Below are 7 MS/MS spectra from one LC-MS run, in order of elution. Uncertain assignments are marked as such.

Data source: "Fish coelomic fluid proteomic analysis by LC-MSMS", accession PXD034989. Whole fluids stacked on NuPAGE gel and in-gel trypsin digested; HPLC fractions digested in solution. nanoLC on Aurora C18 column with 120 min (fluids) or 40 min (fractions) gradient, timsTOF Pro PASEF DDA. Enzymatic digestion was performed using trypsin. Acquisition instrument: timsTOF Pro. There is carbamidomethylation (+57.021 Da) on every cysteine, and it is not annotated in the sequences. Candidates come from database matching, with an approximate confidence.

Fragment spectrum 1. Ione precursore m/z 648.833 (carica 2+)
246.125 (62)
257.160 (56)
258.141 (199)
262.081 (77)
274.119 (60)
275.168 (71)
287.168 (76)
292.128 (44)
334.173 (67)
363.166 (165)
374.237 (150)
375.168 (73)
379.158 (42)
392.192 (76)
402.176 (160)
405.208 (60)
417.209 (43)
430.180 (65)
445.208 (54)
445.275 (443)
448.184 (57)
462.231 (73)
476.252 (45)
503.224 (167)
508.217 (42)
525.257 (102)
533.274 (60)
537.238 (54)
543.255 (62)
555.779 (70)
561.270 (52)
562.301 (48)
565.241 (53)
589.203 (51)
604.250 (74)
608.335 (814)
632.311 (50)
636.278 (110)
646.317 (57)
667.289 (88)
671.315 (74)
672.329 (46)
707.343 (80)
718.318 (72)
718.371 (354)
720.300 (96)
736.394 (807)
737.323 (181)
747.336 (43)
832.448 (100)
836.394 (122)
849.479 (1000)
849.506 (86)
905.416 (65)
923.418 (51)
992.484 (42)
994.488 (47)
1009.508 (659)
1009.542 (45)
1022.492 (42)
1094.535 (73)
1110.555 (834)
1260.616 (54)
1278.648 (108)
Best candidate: SVTCLQYAVQK
Confidence: very high
Modified residues: only the fixed ones
Formula: C56H93N15O18S
Measured neutral mass: 1295.651 Da
Fragment ions: internal CL-CO at 246.125, y2-H2O at 257.160, y2-NH3 at 258.141, internal CL at 274.119, y2 at 275.168, internal QY at 292.128, internal YAV at 334.173, internal QYA at 363.166, y3 at 374.237, internal TCL at 375.168, internal CLQ at 402.176, internal LQY at 405.208, y4 at 445.275, b4 at 448.184, internal QYAV at 462.231, internal TCLQ at 503.224, a5 at 533.274, b5-H2O at 543.255, y9²⁺ at 555.779, b5 at 561.270, internal CLQY at 565.241, y5 at 608.335, b6-H2O at 671.315, y6 at 736.394, y7-NH3 at 832.448, y7 at 849.479, b8-H2O at 905.416, b8 at 923.418, y8-NH3 at 992.484, y8 at 1009.508, b9 at 1022.492, y9 at 1110.555

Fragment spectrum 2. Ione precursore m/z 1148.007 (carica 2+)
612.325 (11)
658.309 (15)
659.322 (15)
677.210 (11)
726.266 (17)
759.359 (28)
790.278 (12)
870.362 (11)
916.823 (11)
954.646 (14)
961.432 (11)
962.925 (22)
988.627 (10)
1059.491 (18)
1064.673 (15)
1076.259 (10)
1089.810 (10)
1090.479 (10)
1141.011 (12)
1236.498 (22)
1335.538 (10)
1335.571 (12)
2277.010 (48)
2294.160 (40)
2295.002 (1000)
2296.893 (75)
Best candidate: LEELATDGMVM(ox)SDQTGPEEAR
Confidence: high
Modified residues: oxidation on M11
Formula: C92H151N25O39S2
Measured neutral mass: 2293.999 Da
Fragment ions: y6 at 658.309, y7 at 759.359, y16²⁺ at 870.362, b10 at 1059.491, y11 at 1236.498, y12 at 1335.571, parent at 2295.002

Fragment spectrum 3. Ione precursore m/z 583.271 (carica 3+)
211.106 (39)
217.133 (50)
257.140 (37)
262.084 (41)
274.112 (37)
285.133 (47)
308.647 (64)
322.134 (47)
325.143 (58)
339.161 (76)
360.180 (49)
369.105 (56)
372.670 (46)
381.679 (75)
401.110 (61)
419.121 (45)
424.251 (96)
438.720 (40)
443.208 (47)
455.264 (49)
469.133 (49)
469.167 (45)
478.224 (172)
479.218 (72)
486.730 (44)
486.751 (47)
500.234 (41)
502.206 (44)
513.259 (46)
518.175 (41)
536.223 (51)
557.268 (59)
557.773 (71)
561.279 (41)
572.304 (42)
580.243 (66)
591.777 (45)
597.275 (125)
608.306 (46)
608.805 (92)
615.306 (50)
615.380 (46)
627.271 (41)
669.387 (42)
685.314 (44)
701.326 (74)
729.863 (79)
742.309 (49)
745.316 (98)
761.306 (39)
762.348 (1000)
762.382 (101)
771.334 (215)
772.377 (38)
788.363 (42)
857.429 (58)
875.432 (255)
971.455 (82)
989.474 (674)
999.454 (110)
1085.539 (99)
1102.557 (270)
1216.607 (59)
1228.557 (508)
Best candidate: ECELNINIFHTSDR
Confidence: very high
Modified residues: only the fixed ones
Formula: C73H114N22O26S
Measured neutral mass: 1746.791 Da
Fragment ions: internal FH-CO at 257.140, a2 at 262.084, internal FH at 285.133, y6-H2O²⁺ at 372.670, y6²⁺ at 381.679, b3-H2O at 401.110, b3 at 419.121, y4 at 478.224, y8-NH3²⁺ at 486.730, y5-H2O at 597.275, y10²⁺ at 608.805, y12²⁺ at 729.863, b6-NH3 at 742.309, y6-NH3 at 745.316, y6 at 762.348, y7-H2O at 857.429, y7 at 875.432, y8 at 989.474, y9-NH3 at 1085.539, y9 at 1102.557, y10 at 1216.607

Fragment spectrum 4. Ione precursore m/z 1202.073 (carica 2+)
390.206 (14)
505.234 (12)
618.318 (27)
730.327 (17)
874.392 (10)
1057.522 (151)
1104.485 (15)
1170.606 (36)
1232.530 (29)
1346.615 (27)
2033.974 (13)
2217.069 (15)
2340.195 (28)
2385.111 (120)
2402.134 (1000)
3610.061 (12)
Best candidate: GEALTEEM(ox)DIQLPENVIDGSAR
Confidence: moderate
Other contenders: GEALTEEM(ox)NIQLPENVIDGSAR via the M+1 peak (very low)
Different peptides fit this precursor.
Measured neutral mass: 2402.131 Da
Fragment ions, assuming the first: y4 at 390.206, y5 at 505.234, y6 at 618.318, b7 at 730.327, y10 at 1057.522, y11 at 1170.606, b12 at 1346.615, y20 at 2217.069

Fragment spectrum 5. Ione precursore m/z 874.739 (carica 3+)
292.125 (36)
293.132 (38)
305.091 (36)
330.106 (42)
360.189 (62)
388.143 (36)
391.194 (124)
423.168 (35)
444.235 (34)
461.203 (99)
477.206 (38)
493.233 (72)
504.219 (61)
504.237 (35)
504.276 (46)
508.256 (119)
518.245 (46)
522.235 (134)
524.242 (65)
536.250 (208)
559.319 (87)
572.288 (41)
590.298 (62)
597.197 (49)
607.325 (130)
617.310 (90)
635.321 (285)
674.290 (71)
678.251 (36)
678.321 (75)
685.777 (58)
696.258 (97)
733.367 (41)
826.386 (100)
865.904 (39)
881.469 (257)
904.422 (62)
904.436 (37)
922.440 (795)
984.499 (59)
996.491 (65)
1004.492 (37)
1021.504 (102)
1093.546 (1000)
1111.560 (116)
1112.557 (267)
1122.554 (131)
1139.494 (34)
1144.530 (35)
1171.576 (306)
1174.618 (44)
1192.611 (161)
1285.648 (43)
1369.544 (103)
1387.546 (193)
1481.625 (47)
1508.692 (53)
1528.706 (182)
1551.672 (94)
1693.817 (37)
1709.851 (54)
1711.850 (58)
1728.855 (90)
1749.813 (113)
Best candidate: SCGYEVNSFQNTLTVPFTGCNVK
Confidence: high
Modified residues: only the fixed ones
Formula: C113H172N30O38S2
Measured neutral mass: 2621.195 Da
Fragment ions: b3 at 305.091, internal NSFQ at 477.206, b5 at 597.197, b6-H2O at 678.251, y6 at 678.321, b6 at 696.258, y8-H2O at 904.436, y8 at 922.440, y9-NH3 at 1004.492, y9 at 1021.504, y10 at 1122.554, b12-H2O at 1369.544, b12 at 1387.546

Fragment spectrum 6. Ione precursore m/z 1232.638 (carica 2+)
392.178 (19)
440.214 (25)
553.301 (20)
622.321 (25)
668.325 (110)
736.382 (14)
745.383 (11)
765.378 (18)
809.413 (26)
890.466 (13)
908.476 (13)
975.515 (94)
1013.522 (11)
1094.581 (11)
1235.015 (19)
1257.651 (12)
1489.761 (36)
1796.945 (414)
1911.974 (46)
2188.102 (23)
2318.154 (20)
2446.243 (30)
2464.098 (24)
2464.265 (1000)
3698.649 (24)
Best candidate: YLYIDPPLPGQGLEVGQYSNIK
Confidence: high
Modified residues: none
Formula: C115H174N26O34
Measured neutral mass: 2463.261 Da
Fragment ions: internal YID at 392.178, b3 at 440.214, b4 at 553.301, b5 at 668.325, y14-H2O²⁺ at 736.382, y14²⁺ at 745.383, b6 at 765.378, y7 at 809.413, y8-H2O at 890.466, y8 at 908.476, b8 at 975.515, b11 at 1257.651, y14 at 1489.761, y17 at 1796.945, y18 at 1911.974, y20 at 2188.102, b21 at 2318.154, parent at 2464.265

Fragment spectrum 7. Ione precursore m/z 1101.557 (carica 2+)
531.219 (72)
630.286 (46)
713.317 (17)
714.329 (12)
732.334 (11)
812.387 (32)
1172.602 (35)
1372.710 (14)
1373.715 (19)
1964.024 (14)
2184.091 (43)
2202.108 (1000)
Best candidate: (pyro)-QGAYQVTVSIGLDQIQHSFK
Confidence: low
Measured neutral mass: 2201.099 Da
Fragment ions: b5 at 531.219, b6 at 630.286, b7-H2O at 713.317, b8-H2O at 812.387, y10 at 1172.602, y12 at 1372.710, y12 M+1 at 1373.715, parent at 2202.108